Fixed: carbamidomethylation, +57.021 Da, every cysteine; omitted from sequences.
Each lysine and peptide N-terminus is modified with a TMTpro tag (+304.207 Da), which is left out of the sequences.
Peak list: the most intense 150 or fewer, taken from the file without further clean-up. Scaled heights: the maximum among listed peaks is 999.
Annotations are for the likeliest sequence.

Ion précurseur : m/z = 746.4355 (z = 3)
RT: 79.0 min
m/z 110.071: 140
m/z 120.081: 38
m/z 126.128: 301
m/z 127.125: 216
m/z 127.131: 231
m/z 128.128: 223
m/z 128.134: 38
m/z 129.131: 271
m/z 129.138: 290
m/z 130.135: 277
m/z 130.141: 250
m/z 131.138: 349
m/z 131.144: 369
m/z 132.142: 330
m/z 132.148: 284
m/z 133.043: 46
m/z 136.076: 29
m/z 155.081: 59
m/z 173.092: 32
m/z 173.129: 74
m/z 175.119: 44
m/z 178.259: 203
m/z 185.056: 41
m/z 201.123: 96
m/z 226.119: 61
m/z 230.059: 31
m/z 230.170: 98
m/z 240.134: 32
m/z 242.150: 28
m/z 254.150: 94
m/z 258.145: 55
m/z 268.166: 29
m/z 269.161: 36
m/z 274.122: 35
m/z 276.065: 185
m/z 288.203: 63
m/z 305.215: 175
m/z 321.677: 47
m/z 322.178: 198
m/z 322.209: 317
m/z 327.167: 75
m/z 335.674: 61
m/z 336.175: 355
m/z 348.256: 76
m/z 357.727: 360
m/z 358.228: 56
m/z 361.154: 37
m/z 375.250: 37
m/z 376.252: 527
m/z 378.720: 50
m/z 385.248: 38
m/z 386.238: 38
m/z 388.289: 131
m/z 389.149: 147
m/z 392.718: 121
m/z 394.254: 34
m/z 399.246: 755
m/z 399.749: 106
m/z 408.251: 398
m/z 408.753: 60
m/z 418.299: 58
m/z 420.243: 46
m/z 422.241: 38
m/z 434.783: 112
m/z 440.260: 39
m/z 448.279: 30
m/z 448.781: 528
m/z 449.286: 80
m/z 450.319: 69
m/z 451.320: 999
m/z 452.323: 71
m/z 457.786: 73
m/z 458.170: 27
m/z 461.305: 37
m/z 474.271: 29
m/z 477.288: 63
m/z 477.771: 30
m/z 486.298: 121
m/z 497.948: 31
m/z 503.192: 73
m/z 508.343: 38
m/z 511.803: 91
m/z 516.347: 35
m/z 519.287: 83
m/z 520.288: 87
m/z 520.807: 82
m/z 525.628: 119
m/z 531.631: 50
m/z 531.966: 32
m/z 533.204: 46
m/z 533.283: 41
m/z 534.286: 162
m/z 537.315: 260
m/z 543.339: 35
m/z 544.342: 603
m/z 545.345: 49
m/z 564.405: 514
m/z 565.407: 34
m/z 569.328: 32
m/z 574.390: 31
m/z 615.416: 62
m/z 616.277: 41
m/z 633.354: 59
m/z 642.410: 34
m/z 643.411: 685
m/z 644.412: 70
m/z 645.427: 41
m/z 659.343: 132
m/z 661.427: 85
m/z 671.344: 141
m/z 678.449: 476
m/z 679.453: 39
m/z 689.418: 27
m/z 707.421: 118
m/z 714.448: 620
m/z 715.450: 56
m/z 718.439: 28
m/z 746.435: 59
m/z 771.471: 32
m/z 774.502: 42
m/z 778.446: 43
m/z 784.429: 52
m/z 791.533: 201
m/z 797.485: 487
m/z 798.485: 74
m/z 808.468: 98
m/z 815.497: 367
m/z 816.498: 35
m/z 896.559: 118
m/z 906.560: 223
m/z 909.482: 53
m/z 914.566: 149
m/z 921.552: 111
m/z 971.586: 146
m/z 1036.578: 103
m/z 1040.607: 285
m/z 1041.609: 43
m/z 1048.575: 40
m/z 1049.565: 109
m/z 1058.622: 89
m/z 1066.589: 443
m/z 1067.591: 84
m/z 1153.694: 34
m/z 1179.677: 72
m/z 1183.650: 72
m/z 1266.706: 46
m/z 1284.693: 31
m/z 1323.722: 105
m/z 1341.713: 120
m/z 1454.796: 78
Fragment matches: 451.320 = y1 +K, 564.405 = y2 +L, 678.449 = y3 +N, 791.533 = y4 +L, 906.560 = y5 +D, 1066.589 = y6 +C, 1179.677 = y7 +I, 1266.706 = y8 +S, 1323.722 = y9 +G, 376.252 = b1 +A, 544.342 = b3 +PA, 643.411 = b4 +V, 714.448 = b5 +A, 815.497 = b6 +T, 914.566 = b7 +V, 971.586 = b8 +G, 1058.622 = b9 +S, 661.427 = y3-17, 774.502 = y4-17, 1048.575 = y6-18, 1049.565 = y6-17, 797.485 = b6-18, 896.559 = b7-18, 1040.607 = b9-18, 1153.694 = b10-18, 348.256 = a1, 516.347 = a3, 615.416 = a4, 746.435 = p^3, 155.081 = int AT-18, 173.092 = int AT, 173.129 = int TV-28, 201.123 = int TV, 240.134 = int TVG-18, 242.150 = int AVA, 258.145 = int TVG, 268.166 = int PAV, 274.122 = int IC, 276.065 = int CD, 361.154 = int SIC, 389.149 = int ICD, 503.192 = int CDLN, 133.043 = imm(C(cam)), 305.215 = tag ion, 126.128 = reporter ion, 127.125 = reporter ion, 127.131 = reporter ion, 128.128 = reporter ion, 128.134 = reporter ion, 129.131 = reporter ion, 129.138 = reporter ion, 130.135 = reporter ion, 130.141 = reporter ion, 131.138 = reporter ion, 131.144 = reporter ion, 132.142 = reporter ion, 132.148 = reporter ion, 452.323 = y1+i, 545.345 = b3+i, 565.407 = y2+i, 644.412 = b4+i, 679.453 = y3+i, 715.450 = b5+i, 798.485 = b6-18+i, 816.498 = b6+i, 1041.609 = b9-18+i, 1067.591 = y6+i
Best match: APAVATVGSICDLNLK
Reliability: 99%
Modifications: only the fixed ones; Error: +4.5 ppm; Matched intensity: 61%; Bond coverage: 14 of 15; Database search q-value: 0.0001; Taxon: Mus musculus; Neutral mass: 2236.285 Da; Stretches of unproven order: P2-A3
Likely co-fragmented peptide: DNHLLGTFDLTGIPPAPR (3+), giving 175.119 = y1, 440.260 = y4, 534.286 = b2, 537.315 = y5, 671.344 = b3, 707.421 = y7, 784.429 = b4, 808.468 = y8, 921.552 = y9, 1036.578 = y10, 1183.650 = y11, 1284.693 = y12, 1341.713 = y13, 1454.796 = y14

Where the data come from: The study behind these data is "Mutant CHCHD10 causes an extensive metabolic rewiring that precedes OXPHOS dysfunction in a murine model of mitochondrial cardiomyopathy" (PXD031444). Species: Mus musculus. Sample conditions: material: heart. The peptides come from proteins digested with trypsin. Mass spectrometer: Orbitrap Fusion Lumos. Fragmentation method: HCD.